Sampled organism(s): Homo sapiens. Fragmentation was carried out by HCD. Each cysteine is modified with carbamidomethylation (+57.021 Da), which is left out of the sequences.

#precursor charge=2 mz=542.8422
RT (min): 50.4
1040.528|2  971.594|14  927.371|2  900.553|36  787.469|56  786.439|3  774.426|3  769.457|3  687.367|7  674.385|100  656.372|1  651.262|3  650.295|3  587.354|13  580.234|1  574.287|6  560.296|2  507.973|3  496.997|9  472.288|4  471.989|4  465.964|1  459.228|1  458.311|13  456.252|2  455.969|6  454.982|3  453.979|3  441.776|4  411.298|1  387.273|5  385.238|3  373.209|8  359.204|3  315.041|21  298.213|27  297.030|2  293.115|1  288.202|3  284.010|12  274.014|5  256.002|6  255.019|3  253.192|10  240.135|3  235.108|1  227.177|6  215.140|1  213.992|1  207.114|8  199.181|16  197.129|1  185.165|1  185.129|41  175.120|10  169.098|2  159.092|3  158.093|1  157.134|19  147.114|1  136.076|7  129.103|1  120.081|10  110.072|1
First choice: LALLSEAVLR - firm, 99%
Modifications: none
Molecular formula: C49H89N13O14
Calculated monoisotopic mass: 1083.6652 Da
Precursor error: +4.3 ppm
Matched intensity: 68%
Source protein: Erythropoietin (EPO, P01588)
Residues: 94-103
Species: Homo sapiens
Order not shown by the fragments: none
Identified fragments:
674.39: y_6
787.47: y_7
185.13: b_2
900.55: y_8
298.21: b_3
157.13: a_2
199.18: int(LL-CO)
971.59: y_9
458.31: y_4
587.35: y_5
175.12: y_1
227.18: int(LL)
387.27: y_3
441.78: y_8-H2O²⁺
769.46: y_7-H2O
385.24: y_7-H2O²⁺
288.20: y_2
411.30: b_4
656.37: y_6-H2O
158.09: y_1-NH3